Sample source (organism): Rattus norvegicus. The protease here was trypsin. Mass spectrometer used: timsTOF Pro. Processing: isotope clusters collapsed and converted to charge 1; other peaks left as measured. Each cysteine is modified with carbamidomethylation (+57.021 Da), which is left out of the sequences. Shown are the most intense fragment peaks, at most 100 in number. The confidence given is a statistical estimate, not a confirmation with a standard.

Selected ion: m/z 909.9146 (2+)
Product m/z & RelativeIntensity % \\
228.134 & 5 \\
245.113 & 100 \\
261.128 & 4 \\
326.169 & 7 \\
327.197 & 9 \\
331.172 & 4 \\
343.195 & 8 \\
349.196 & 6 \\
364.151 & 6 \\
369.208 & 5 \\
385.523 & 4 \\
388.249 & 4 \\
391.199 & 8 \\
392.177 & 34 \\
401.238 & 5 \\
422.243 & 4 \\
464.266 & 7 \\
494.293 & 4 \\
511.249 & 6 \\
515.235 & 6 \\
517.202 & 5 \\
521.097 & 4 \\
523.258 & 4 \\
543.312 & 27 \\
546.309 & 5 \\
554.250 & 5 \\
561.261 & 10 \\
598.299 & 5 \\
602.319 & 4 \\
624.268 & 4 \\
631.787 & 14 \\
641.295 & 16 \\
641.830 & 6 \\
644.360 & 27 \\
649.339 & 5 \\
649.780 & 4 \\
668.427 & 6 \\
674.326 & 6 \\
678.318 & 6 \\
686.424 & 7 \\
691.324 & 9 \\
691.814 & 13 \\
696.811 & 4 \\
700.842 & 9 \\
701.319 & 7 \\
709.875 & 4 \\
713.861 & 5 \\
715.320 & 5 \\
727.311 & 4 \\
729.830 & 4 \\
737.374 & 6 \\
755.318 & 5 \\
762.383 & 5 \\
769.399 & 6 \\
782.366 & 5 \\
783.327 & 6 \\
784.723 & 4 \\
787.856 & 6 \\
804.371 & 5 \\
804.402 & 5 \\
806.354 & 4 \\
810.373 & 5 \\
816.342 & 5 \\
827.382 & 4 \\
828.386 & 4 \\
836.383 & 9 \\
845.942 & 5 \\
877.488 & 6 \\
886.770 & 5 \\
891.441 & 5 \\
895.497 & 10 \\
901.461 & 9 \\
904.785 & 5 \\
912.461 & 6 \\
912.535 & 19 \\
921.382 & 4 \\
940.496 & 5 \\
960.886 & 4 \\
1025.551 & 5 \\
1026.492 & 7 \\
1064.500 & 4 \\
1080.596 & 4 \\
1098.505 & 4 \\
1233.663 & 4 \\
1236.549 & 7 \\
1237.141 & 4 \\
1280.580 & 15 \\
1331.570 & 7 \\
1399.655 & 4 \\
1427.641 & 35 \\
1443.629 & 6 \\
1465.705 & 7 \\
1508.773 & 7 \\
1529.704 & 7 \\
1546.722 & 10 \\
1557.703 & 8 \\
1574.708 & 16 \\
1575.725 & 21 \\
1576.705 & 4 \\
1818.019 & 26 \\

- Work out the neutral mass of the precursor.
  With 1.00728 as the proton mass, (m/z − 1.00728) × 2 = 1817.815 Da.

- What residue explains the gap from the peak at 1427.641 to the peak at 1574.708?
  The residue mass of phenylalanine (F) is 147.068, which matches the gap of 147.067.

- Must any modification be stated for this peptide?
  Yes. The peptide carries the following: oxidation on M8.

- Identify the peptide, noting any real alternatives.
    DKVSLTCM(ox)ITDFFPE, probability 0.99

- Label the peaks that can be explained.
  y2 (245.113); b12 (1427.641); y3 (392.177); b6 (644.360); b5 (543.312); b13 iso1 (1575.725); b13 (1574.708); b11 (1280.580); b11-H2O 2+ (631.787); a13 (1546.722); b14 2+ (836.383); b3 (343.195); b13-NH3 (1557.703); b3-NH3 (326.169); b13 2+ (787.856); y6 (755.318); int(VSLT) (401.238); a12 (1399.655); b14-H2O 2+ (827.382); b9 (1064.500)

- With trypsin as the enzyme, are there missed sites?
  n = 1; after K2.

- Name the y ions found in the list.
  y2, y3 and y6.

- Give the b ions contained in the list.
  b3, b5, b6, b9, b11, b12, b13 and b14.

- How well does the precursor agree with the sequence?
  Theoretical m/z 909.9181; mass error -3.8 ppm.